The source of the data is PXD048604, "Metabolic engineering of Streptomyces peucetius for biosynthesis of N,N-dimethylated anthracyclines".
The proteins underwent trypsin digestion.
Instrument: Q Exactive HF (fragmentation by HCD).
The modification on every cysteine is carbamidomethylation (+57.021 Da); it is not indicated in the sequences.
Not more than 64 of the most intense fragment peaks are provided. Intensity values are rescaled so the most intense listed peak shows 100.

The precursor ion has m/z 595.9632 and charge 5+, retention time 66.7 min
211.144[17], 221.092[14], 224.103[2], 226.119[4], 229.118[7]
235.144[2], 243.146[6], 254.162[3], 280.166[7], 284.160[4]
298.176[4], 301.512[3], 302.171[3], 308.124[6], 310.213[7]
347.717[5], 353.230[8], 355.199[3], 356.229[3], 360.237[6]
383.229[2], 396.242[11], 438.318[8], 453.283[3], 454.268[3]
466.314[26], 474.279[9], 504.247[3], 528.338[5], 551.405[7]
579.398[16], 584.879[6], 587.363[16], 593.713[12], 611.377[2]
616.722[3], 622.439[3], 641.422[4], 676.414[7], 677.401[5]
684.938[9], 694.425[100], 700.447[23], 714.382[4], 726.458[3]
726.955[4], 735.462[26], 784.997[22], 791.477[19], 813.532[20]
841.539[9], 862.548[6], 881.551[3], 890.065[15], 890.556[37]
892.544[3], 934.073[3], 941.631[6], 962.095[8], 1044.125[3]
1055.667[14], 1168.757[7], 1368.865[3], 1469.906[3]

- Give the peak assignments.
  694.425 b6, 890.556 b8, 466.314 b4, 735.462 y13 2+, 700.447 y6, 784.997 y14 2+, 813.532 y7, 791.477 b7, 211.144 PL internal, 579.398 b5, 587.363 y5, 890.065 y16 2+, 1055.667 y9, 221.092 YG internal, 593.713 y16 3+, 396.242 b7 2+, 684.938 y12 2+, 474.279 y4, 841.539 y15 2+, 353.230 b3, 438.318 a4, 962.095 y18 2+, 676.414 b6-H2O, 229.118 ID internal, 1168.757 y10, 310.213 PVI internal, 551.405 a5, 280.166 SPL-H2O internal, 862.548 a8, 584.879 y10 2+, 941.631 y8, 360.237 y3, 308.124 YGS internal, 243.146 NK internal, 347.717 b6 2+, 677.401 b6-NH3, 528.338 y9 2+, 284.160 TSL-H2O internal, 726.955 y13-NH3 2+, 641.422 y11 2+, 298.176 SPL internal, 1469.906 y13, 504.247 PVYGS internal, 302.171 TSL internal, 355.199 GSPL internal, 356.229 INK internal, 1368.865 y12, 254.162 b2, 881.551 y16-NH3 2+, 726.458 y13-H2O 2+, 611.377 PLVTSL internal

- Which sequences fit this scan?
  RPVIIDPVYGSPLVTSLINKILLNGKR (0.99)

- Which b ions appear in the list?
  b2, b3, b4, b5, b6, b7 and b8.

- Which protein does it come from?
  Small ribosomal subunit protein uS7 (rpsG, A0ABY6I9Y8), residues 10 to 36.

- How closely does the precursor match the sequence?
  Calculation gives m/z 595.9612, hence an error of +3.4 ppm.

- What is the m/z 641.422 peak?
  The annotation at m/z 641.422 is y11 2+, which stands for the last 11 residues (LINKILLNGKR), charge 2+.